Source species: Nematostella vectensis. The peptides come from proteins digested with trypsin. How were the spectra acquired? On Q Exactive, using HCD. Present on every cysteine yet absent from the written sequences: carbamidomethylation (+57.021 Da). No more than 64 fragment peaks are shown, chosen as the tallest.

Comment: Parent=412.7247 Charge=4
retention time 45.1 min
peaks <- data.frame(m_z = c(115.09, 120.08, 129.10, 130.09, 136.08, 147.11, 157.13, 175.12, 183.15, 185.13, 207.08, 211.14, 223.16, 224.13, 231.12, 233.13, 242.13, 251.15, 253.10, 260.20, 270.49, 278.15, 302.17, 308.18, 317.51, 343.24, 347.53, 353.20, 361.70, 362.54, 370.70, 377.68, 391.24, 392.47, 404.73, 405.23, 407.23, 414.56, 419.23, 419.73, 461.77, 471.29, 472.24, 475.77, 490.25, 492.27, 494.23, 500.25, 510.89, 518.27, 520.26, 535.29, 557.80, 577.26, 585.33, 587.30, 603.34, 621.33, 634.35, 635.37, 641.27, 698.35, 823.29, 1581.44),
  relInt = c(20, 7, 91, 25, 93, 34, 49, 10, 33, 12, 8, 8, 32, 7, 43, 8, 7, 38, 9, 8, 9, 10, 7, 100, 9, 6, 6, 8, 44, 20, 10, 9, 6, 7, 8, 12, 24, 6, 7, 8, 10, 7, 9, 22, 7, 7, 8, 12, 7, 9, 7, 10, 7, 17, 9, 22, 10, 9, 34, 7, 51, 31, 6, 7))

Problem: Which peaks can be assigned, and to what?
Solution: y1 +K 147.11 | y2 +L 260.20 | y3 +M(ox) 407.23 | y4 +Q 535.29 | y5 +Y 698.35 | b2 +HL 251.15 | b5 +SHK 603.34 | b5++ 302.17 | b6++ +H 370.70 | b7++ +P 419.23 | b8++ +L 475.77 | b8+++ 317.51 | b10++ +YQ 621.33 | b10+++ 414.56 | y1-H2O 129.10 | y1-NH3 130.09 | y3-CH4SO 343.24 | y4-CH4SO 471.29 | y4-NH3 518.27 | y5-CH4SO 634.35 | b5-H2O 585.33 | b6-H2O++ 361.70 | a2 223.16 | internal-SHK 353.20 | internal-SHKH 490.25 | Y immonium 136.08 | b7++ isotope 419.73

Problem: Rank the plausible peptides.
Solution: {"HLSHKHPLYQM(ox)LK": "99%"}

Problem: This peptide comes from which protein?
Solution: Lipoxygenase domain-containing protein (NEMVEDRAFT_v1g202723, A7RVF3), residues 22 to 34; it is shared, with other genes numbering 2.

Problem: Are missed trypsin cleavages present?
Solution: 1, namely after K5.